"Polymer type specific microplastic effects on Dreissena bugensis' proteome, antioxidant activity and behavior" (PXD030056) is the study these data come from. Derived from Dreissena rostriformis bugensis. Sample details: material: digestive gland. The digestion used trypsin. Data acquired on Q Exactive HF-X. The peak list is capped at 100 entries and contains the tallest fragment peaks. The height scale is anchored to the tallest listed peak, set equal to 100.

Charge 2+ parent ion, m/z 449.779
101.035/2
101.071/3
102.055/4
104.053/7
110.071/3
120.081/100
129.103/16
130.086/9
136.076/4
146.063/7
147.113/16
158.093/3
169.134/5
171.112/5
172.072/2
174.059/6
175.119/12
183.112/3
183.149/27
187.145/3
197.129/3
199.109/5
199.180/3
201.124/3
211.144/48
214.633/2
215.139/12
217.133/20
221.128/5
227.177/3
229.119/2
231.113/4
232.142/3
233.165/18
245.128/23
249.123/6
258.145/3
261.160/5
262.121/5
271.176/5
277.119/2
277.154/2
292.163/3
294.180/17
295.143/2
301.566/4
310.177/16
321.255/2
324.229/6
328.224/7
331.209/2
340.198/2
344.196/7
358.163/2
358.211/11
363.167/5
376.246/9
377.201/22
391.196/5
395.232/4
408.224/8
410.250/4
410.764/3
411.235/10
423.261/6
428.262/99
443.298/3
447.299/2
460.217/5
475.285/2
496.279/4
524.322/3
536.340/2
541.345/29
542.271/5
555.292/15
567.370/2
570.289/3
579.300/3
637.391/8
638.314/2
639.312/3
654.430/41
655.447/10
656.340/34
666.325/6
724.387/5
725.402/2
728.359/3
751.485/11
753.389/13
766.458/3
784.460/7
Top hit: FPLIPVGR (0.99)
Modifications: none | Formula: C44H71N11O9 | Calculated mass: 897.5436 Da | Explained intensity: 54% | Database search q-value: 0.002 | Measured neutral mass: 897.543 Da | Specificity: one end was not made by the enzyme
Explained peaks: [(120.081, "Imm-F"), (158.093, "y1-NH3"), (169.134, "int PV-CO"), (175.119, "y1"), (183.149, "int PL-CO"), (197.129, "int PV"), (199.180, "int LI-CO"), (211.144, "int PL"), (214.633, "y4^2"), (217.133, "a2"), (227.177, "int LI"), (232.142, "y2"), (245.128, "b2"), (271.176, "y5^2"), (324.229, "int PLI"), (331.209, "y3"), (340.198, "b3-H2O"), (358.211, "b3"), (376.246, "y7^2"), (410.250, "y4-H2O"), (411.235, "y4-NH3"), (428.262, "y4"), (524.322, "y5-NH3"), (541.345, "y5"), (654.430, "y6"), (751.485, "y7")]